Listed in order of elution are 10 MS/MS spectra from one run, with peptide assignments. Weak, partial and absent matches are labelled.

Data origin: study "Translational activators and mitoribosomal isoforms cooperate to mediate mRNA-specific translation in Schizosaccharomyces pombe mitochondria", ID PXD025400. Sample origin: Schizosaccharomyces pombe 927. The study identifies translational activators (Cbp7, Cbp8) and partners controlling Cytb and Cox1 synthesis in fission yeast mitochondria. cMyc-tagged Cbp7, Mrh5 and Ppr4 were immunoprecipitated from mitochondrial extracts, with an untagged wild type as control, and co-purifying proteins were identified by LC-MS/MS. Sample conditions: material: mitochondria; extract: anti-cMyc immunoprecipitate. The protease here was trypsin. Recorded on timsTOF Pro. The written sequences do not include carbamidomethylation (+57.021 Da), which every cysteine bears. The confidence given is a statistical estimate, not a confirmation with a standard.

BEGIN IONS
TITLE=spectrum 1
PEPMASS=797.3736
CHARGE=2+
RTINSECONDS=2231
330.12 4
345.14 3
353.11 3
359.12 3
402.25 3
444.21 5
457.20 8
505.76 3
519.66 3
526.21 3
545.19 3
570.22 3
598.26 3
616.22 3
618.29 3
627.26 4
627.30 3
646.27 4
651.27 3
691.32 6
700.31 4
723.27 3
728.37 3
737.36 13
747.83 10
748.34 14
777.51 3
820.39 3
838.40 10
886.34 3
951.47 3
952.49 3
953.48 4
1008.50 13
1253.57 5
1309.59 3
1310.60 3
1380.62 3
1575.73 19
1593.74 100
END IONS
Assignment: VNAGDEGITSEDMKK
Probability correct: 0.99
Competing matches: none in contention
Modified residues: none | Molecular formula: C64H108N18O27S | Protein: Iron-sulfur cluster biogenesis chaperone, mitochondrial (ssc1, P22774) | Position in protein: 622-636 | Taxon: Schizosaccharomyces pombe | Neutral mass: 1592.733 Da | Order taken from the database: G4-D5, S10-K15
Annotation: 359.12 GDEG internal, 457.20 b_5, 618.29 y_11-NH3++, 737.36 y_6, 747.83 y_14++, 820.39 y_7-H2O, 838.40 y_7, 951.47 y_8, 1008.50 y_9, 1309.59 y_12, 1310.60 y_12 isotope, 1380.62 y_13, 1593.74 prec

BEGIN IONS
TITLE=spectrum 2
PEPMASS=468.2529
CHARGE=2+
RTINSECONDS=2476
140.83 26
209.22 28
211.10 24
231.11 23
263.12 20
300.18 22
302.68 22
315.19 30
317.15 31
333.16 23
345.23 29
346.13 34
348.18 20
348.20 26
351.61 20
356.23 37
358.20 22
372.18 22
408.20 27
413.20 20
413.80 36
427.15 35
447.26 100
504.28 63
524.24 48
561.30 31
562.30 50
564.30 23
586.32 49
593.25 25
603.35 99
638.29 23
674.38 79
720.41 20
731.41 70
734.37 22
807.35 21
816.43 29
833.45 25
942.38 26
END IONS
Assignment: GFGAVGVSNK
Probability correct: 0.99
Competing matches: none in contention
Modified residues: none | Molecular formula: C41H66N12O13 | Protein: Cell wall alpha-1,3-glucan synthase ags1 (ags1, Q9USK8) | Position in protein: 1358-1367 | Taxon: Schizosaccharomyces pombe | Neutral mass: 934.491 Da | Order taken from the database: G1-F2, S8-K10
Annotation: 333.16 b_4, 348.18 y_3, 447.26 y_4, 504.28 y_5, 586.32 y_6-NH3, 603.35 y_6, 674.38 y_7, 731.41 y_8

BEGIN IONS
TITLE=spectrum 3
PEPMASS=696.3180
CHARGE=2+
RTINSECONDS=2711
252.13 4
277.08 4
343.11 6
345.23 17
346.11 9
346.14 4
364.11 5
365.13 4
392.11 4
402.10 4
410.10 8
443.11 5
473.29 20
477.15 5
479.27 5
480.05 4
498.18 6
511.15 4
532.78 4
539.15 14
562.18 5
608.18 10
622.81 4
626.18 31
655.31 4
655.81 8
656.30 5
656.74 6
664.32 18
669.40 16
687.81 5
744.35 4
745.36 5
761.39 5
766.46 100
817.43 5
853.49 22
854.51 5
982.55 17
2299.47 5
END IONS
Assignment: M(+15.99)DM(+15.99)ESPPVQGIR
Probability correct: 0.99
Competing matches: none in contention
Modified residues: oxidation on M1 and oxidation on M3 | Molecular formula: C56H94N16O21S2 | Protein: TPR repeat-containing protein P27G11.02 (SPAP27G11.02, Q9P7N6) | Position in protein: 102-113 | Taxon: Schizosaccharomyces pombe | Neutral mass: 1390.621 Da | Order taken from the database: D2-M3, P7-V8, G10-R12
Annotation: 345.23 y_3, 364.11 M(+15.99)ES internal, 410.10 b_3, 473.29 y_4, 511.15 a_4, 539.15 b_4, 608.18 b_5-H2O, 622.81 y_11++, 626.18 b_5, 664.32 prec-CH4SO++, 669.40 y_6, 687.81 prec-NH3++, 766.46 y_7, 853.49 y_8, 982.55 y_9

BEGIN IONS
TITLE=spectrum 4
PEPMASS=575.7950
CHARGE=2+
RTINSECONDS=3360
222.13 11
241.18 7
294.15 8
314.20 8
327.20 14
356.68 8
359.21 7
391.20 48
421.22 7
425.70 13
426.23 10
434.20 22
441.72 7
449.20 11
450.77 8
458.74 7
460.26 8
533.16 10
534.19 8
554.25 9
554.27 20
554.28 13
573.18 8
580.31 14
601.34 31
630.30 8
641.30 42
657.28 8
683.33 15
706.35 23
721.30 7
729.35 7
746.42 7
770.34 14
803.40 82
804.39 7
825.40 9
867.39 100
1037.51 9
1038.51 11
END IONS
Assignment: IGLPESYPM(+15.99)K
Probability correct: 0.99
Competing matches: none in contention
Modified residues: oxidation on M9 | Molecular formula: C52H83N11O16S | Protein: Large ribosomal subunit protein mL44 (mrpl3, O43042) | Position in protein: 54-63 | Taxon: Schizosaccharomyces pombe | Neutral mass: 1149.575 Da | Order taken from the database: G2-L3, M9-K10
Annotation: 294.15 y_2, 327.20 y_3-CH4SO, 391.20 y_3, 434.20 y_7++, 554.27 y_4, 641.30 y_5, 706.35 y_6-CH4SO, 770.34 y_6, 803.40 y_7-CH4SO, 867.39 y_7, 1037.51 y_9, 1038.51 y_9 isotope

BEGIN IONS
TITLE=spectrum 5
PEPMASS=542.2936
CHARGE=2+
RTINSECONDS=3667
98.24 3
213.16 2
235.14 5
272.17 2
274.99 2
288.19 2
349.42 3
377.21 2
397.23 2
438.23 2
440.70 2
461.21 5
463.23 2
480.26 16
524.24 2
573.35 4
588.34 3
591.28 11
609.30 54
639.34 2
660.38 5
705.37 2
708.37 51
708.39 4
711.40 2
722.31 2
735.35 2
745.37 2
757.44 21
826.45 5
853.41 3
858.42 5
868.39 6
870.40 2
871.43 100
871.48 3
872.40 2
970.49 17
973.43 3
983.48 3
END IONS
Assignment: IVYVESFAR
Probability correct: 0.99
Competing matches: none in contention
Modified residues: none | Molecular formula: C51H78N12O14 | Protein: UDP-N-acetylglucosamine transferase subunit alg14 (alg14, O14199) | Position in protein: 163-171 | Taxon: Schizosaccharomyces pombe | Neutral mass: 1082.573 Da | Order taken from the database: S6-R9
Annotation: 213.16 b_2, 463.23 y_4-NH3, 480.26 y_4, 591.28 y_5-H2O, 609.30 y_5, 708.37 y_6, 853.41 y_7-H2O, 871.43 y_7, 970.49 y_8

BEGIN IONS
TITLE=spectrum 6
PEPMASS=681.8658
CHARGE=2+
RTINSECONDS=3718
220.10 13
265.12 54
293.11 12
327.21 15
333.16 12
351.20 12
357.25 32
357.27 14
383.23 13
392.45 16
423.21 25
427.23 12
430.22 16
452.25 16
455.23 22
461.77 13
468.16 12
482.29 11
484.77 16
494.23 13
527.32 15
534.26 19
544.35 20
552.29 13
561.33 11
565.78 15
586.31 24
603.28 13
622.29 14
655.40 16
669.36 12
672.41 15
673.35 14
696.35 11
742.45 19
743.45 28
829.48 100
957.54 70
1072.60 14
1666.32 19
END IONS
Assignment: YELQSAQSVLPK
Probability correct: 0.90
Competing matches: none in contention
Modified residues: none | Molecular formula: C61H99N15O20 | Protein: Uncharacterized protein C23C11.06c (SPAC23C11.06c, O13912) | Position in protein: 455-466 | Taxon: Schizosaccharomyces pombe | Neutral mass: 1361.717 Da | Order taken from the database: Y1-E2, A6-V9, L10-K12
Annotation: 265.12 a_2, 293.11 b_2, 357.25 y_3, 534.26 b_4, 603.28 b_5-H2O, 673.35 prec-NH3++, 742.45 y_7, 829.48 y_8, 957.54 y_9

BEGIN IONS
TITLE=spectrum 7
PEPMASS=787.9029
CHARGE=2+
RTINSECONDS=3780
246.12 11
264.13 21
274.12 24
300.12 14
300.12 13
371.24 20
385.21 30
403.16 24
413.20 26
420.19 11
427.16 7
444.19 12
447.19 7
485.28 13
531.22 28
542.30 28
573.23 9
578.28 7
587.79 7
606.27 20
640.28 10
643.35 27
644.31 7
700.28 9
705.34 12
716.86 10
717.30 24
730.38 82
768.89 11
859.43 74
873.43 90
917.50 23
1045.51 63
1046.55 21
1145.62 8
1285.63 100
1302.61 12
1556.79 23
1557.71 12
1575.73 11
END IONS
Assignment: QSVDVETNIVSVER
Probability correct: 0.60
Competing matches: none of these (confidence 0.40)
Neutral mass: 1573.791 Da
Annotation: 640.28 b_6-H2O, 917.50 y_8, 1046.55 y_9, 1145.62 y_10
Likely also present: SWEQWESTGNPVR/2 at m/z 788.36, with 274.12 b_2, 371.24 y_3, 403.16 b_3, 485.28 y_4, 531.22 b_4, 542.30 y_5, 643.35 y_6, 717.30 b_5, 730.38 y_7, 859.43 y_8, 1045.51 y_9, 1302.61 y_11

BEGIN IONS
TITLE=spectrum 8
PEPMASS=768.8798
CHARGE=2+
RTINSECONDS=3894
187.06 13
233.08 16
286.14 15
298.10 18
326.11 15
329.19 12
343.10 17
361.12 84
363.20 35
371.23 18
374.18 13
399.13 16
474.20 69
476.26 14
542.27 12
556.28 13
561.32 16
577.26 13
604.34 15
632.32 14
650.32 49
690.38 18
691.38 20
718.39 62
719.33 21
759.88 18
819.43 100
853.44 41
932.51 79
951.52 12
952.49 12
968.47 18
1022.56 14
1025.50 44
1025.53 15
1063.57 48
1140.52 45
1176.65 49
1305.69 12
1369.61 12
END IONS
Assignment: CAELMLTNQISTR
Probability correct: 0.99
Competing matches: none in contention
Modified residues: only the fixed ones | Molecular formula: C62H109N19O22S2 | Protein: Phosphatidate cytidylyltransferase, mitochondrial (tam41, O74339) | Position in protein: 331-343 | Taxon: Schizosaccharomyces pombe | Neutral mass: 1535.745 Da | Order taken from the database: C1-A2, Q9-I10, S11-R13
Annotation: 343.10 b_3-H2O, 361.12 b_3, 363.20 y_3, 374.18 ELM internal, 474.20 b_4, 604.34 y_5, 718.39 y_6, 759.88 prec-H2O++, 819.43 y_7, 932.51 y_8, 1063.57 y_9, 1176.65 y_10, 1305.69 y_11

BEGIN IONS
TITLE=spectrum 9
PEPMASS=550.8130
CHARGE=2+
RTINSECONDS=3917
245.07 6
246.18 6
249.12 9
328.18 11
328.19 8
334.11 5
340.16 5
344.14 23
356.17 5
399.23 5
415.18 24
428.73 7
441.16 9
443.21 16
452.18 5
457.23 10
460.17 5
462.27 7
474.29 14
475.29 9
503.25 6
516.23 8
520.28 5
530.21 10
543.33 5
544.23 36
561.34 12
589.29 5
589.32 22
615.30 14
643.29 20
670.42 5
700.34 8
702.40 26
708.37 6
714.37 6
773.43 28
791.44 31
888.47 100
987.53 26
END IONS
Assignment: IVDAIDEVVK
Probability correct: 0.99
Competing matches: none in contention
Modified residues: none | Molecular formula: C49H85N11O17 | Protein: DNA topoisomerase 2 (top2, P08096) | Position in protein: 379-388 | Taxon: Schizosaccharomyces pombe | Neutral mass: 1099.611 Da | Order taken from the database: E7-V8, V9-K10
Annotation: 246.18 y_2, 328.19 b_3, 344.14 DEV internal, 399.23 b_4, 415.18 DAID internal, 443.21 DEVV internal, 474.29 y_4, 589.32 y_5, 702.40 y_6, 773.43 y_7, 888.47 y_8, 987.53 y_9

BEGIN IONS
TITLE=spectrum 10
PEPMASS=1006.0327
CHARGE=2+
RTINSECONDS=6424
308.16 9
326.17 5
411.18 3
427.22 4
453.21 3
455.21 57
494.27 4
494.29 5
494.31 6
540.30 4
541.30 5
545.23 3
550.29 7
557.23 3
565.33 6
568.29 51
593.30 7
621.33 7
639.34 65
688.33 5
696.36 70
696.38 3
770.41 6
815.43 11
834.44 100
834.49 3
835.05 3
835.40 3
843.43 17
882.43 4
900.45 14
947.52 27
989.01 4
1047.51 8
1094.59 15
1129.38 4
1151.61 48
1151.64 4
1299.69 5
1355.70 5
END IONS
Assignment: QTLELAGFGFLPGDASFLK
Probability correct: 0.90
Competing matches: none in contention
Modified residues: none | Molecular formula: C95H143N21O27 | Protein: SAM50-like protein SPAC17C9.06 (SPAC17C9.06, Q10478) | Position in protein: 289-307 | Taxon: Schizosaccharomyces pombe | Neutral mass: 2010.051 Da | Order taken from the database: Q1-E4, L5-A6, G7-F8, P12-D14, S16-K19
Annotation: 326.17 b_3-NH3, 455.21 b_4-NH3, 494.29 y_4, 565.33 y_5, 568.29 b_5-NH3, 639.34 b_6-NH3, 696.36 b_7-NH3, 770.41 y_15++, 834.44 y_8, 843.43 b_8-NH3, 900.45 b_9-NH3, 947.52 y_9, 1047.51 b_10-NH3, 1094.59 y_10, 1151.61 y_11, 1355.70 y_13